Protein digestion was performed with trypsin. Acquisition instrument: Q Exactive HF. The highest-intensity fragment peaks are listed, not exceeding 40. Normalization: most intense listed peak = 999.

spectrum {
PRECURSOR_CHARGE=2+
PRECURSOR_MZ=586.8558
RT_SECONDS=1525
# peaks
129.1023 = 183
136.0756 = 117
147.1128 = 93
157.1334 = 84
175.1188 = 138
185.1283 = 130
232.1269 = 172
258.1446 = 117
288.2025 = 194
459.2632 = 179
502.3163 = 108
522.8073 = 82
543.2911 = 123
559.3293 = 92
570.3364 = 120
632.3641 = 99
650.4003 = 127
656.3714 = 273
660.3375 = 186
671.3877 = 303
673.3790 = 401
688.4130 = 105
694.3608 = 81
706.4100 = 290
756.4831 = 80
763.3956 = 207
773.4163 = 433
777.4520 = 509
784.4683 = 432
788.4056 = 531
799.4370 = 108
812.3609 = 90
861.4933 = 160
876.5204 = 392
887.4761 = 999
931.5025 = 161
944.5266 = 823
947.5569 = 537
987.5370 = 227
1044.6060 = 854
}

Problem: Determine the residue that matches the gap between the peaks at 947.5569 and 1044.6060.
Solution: Gap: 97.0491 | Match: proline (P) | Residue mass: 97.0528

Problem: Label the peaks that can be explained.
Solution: 147.1128 is y1; 502.3163 is y4; 706.4100 is y6; 777.4520 is y7; 876.5204 is y8; 947.5569 is y9; 1044.6060 is y10; 522.8073 is y10(2+); 671.3877 is b7; 784.4683 is b8; 129.1023 is y1-H2O; 258.1446 is y2-H2O; 632.3641 is y5-NH3; 688.4130 is y6-H2O; 543.2911 is int. PAVAGF

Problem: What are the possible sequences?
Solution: KPAVAGFLLEK
Certainty: near certain

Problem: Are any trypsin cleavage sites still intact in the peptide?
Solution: No missed cleavages.